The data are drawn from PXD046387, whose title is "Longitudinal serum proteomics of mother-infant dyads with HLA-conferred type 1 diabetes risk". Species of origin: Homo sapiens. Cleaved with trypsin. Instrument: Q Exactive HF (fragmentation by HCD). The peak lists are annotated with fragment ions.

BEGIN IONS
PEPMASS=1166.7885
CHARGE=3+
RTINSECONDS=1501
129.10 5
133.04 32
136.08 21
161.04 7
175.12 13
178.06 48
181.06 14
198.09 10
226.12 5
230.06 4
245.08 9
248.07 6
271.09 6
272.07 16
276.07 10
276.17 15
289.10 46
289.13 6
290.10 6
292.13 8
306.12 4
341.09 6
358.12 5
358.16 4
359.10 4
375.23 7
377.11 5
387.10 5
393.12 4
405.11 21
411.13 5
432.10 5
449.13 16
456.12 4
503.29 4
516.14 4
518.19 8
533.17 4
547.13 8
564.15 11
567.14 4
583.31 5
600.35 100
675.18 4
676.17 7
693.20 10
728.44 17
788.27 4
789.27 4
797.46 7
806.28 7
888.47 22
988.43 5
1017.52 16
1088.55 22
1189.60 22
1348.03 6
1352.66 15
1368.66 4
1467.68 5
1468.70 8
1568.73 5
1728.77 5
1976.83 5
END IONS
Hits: none found
Precursor neutral mass: 3497.344 Da